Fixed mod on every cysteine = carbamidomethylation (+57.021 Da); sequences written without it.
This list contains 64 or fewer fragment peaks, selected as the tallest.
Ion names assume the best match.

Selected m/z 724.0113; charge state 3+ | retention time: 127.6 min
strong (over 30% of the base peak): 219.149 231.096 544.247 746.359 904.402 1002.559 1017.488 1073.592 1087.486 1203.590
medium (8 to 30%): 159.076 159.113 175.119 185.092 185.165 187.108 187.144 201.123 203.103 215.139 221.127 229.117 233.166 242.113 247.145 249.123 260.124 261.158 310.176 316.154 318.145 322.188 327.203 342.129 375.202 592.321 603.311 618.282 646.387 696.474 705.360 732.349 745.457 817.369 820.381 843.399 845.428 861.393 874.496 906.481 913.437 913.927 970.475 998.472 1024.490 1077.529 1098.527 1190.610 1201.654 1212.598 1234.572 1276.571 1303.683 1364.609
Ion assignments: 310.176 [y2], 746.359 [y6], 861.393 [y7], 1087.486 [y9], 544.247 [y9(2+)], 159.076 [b2], 260.124 [b3], 242.113 [b3-H2O], 603.311 [b6-H2O], 342.129 [int(PED)]
Peptide candidates:
* TGTITFSVEFPEDPHMAYK (confidence 0.90)
Modified residues: none
Chemical formula: C99H144N22O31S
Bonds covered: 6 of 18
Organism: Aquifex aeolicus
Observed mass: 2169.012 Da
Order taken from the database: T1-G2, I4-F10, P11-E12, P14-A17, Y18-K19

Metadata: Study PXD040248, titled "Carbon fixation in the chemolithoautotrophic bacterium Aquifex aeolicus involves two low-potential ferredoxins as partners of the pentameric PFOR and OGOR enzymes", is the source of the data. Source species: Aquifex aeolicus. Recorded for this sample: strain: VF5; material: cells; medium: SME mineral medium with thiosulfate under H2/CO2; time: late exponential phase; extract: total protein extract (5% SDS), S-Trap digestion. The digesting enzyme was trypsin. Precursors were fragmented using HCD; instrument: Q Exactive.